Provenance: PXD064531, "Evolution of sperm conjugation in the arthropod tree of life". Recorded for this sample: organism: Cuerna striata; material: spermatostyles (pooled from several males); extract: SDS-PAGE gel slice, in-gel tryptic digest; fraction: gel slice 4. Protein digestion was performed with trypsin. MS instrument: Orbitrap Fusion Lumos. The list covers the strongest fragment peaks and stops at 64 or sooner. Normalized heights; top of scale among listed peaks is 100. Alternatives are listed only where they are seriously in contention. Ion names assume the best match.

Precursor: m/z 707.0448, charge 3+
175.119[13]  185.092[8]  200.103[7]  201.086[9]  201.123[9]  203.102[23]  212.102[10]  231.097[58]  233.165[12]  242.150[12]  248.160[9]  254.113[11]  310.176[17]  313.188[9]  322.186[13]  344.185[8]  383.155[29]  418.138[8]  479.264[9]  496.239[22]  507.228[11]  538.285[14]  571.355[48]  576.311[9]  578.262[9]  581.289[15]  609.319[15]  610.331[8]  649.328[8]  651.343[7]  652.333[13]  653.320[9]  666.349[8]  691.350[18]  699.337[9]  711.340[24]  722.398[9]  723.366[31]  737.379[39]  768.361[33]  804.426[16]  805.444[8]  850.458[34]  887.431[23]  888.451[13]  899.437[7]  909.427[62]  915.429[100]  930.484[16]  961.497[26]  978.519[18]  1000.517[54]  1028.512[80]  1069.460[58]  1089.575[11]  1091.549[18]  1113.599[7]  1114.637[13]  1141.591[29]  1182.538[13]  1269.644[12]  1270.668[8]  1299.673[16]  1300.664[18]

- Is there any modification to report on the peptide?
  No, none to report.

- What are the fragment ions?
  y2 +YK 310.176
y4 +LD 538.285
y5 +Q 666.349
y6 +A 737.379
y7 +L 850.458
y8 +Q 978.519
b6 711.340
b7 +G 768.361
b8 +F 915.429
b9 +L 1028.512
b10 +L 1141.591
b11 +Q 1269.644
y8-NH3 961.497
a2 201.123
a8 887.431
a9 1000.517
a10 1113.599
int. QLA 313.188

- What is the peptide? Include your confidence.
  DIRPNDGFLLQLAQLDYK
Posterior probability: 99%

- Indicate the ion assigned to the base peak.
  m/z 915.429 is due to b8, that is, the first 8 residues (DIRPNDGF), charge 1+.

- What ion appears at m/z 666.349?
  The annotation at m/z 666.349 is y5, which stands for the last 5 residues (QLDYK), charge 1+.

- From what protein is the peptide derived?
  Dual specificity protein phosphatase (g.41015, A0A1B6H0H2, Cuerna arida), residues 186 to 203; it is shared, with other genes numbering 1.